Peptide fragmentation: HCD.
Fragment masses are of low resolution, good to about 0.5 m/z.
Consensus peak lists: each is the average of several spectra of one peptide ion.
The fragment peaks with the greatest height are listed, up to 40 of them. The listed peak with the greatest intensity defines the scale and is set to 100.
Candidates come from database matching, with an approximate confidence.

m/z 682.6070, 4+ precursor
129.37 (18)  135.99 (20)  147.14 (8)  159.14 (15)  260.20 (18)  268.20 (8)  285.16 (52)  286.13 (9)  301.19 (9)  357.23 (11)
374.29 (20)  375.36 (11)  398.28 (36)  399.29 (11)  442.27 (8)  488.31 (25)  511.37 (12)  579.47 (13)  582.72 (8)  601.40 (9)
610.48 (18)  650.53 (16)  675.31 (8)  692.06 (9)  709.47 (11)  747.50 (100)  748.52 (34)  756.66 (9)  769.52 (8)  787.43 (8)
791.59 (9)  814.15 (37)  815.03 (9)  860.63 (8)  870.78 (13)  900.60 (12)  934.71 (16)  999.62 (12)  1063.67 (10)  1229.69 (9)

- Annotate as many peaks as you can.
  147.14 -> y1 +K | 260.20 -> y2 +L | 579.47 -> y5 +GFD | 650.53 -> y6 +A | 747.50 -> y7 +P | 374.29 -> y7++ | 860.63 -> y8 +I | 285.16 -> b2 +FH | 398.28 -> b3 +I | 511.37 -> b4 +I | 610.48 -> b5 +V | 709.47 -> b6 +V | 692.06 -> b12++ | 756.66 -> b13++ +E | 814.15 -> b14++ +D | 870.78 -> b15++ +L | 357.23 -> y3-H2O | 934.71 -> b16++ or b8-H2O | 399.29 -> b3 iso1 | 748.52 -> y7 iso1

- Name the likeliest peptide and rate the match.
  FHIIVVKDPDM(ox)AEDLQIPAGFDLK
Match confidence: almost certain

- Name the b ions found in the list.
  b2, b3, b4, b5, b6, b12, b13, b14 and b15.